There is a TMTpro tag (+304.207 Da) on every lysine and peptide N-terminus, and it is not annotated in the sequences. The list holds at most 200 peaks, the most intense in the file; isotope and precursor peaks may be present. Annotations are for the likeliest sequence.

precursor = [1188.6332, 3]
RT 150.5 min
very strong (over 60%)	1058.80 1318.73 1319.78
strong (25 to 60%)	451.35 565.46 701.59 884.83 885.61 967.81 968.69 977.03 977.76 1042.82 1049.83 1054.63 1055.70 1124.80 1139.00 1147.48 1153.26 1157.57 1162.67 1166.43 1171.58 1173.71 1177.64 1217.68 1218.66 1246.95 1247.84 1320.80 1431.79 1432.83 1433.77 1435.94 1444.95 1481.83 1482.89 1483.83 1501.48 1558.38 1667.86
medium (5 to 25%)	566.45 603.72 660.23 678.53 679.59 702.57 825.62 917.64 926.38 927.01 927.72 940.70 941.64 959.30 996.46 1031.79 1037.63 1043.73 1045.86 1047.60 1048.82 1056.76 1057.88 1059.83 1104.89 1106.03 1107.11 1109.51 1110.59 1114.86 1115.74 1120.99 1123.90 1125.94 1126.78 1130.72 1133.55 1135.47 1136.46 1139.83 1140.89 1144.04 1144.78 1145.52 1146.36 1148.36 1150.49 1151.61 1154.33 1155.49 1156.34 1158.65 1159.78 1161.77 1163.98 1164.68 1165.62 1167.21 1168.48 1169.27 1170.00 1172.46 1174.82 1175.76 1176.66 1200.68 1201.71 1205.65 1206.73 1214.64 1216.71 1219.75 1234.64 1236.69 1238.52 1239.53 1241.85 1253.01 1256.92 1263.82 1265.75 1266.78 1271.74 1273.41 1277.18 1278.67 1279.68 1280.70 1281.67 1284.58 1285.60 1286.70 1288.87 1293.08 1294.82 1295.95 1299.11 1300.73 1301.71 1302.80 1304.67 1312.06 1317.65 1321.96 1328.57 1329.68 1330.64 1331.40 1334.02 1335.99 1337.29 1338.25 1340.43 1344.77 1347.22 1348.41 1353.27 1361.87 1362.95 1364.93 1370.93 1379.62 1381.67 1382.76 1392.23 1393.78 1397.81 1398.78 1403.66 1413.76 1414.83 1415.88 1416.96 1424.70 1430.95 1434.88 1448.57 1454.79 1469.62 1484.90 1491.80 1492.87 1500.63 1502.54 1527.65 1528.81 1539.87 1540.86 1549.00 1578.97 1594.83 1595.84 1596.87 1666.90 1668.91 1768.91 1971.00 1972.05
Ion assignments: y1 = 451.35, y2 = 565.46, y2+i = 566.45, y3 = 678.53, y3+i = 679.59, b4 = 701.59, b4+i = 702.57, y4 = 825.62, b13^2 = 884.83, y6-NH3 = 1037.63, y6 = 1054.63, y6+i = 1055.70, b17^2 or y16^2 = 1123.90, y7-NH3 = 1200.68, y7-NH3+i = 1201.71, b8 = 1205.65, y7 = 1217.68, y8-H2O or b9-H2O = 1300.73, y8 = 1318.73, y9-H2O = 1413.76, y9 = 1431.79, b10 = 1481.83, y10 = 1594.83, b12 = 1666.90
Peptide: LLGLPEDYLYGQTTTYLTYNDFINK
Assignment confidence: very high, 99%
Mods: only the fixed ones | Elemental formula: C154[13C]14H253N31[15N]4O49 | Intensity explained: 17% | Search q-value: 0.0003 | Protein's organism: Homo sapiens | Measured neutral mass: 3562.878 Da | Order not fixed by the main ion series: L1-L4, P5-Y8, L9-Y10, G11-Q12, N20-D21

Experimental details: This one is from Homo sapiens. Recorded for this sample: strain: HEK293T; material: cultured cells; extract: AHA-labelled newly synthesized proteins, streptavidin enrichment. Enzyme: trypsin. Spectra were recorded on Orbitrap Fusion Lumos using CID fragmentation. Fragments were measured at unit resolution, so match them within 0.5 m/z.